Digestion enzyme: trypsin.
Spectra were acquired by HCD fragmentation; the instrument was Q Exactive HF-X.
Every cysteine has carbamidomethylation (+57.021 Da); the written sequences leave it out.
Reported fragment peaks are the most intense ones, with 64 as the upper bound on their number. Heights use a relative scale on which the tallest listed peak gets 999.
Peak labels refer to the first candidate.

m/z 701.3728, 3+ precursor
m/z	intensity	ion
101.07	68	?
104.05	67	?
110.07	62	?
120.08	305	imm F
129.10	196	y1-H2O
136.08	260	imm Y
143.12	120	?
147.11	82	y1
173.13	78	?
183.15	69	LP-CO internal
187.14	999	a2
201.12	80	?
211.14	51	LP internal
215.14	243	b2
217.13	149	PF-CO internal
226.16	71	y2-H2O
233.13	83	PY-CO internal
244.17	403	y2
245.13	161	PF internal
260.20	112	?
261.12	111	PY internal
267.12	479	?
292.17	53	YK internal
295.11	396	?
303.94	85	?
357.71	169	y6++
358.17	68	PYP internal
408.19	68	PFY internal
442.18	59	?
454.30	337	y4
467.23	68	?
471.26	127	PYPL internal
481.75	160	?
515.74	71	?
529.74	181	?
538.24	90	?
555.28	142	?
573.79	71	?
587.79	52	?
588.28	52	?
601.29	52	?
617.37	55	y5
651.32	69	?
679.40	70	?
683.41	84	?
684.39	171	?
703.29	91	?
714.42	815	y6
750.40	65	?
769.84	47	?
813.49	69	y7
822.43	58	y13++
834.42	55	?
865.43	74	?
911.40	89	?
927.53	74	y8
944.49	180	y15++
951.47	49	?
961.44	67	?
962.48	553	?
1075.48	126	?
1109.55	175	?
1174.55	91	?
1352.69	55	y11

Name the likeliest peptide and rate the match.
{"TLPFYKDYFNVPYPLPK": 0.99}
Looks chimeric with: MYFPDVEFDIK (2+), giving y2 260.20, b2 295.11, y6 750.40, y7 865.43, y8 962.48, y9 1109.55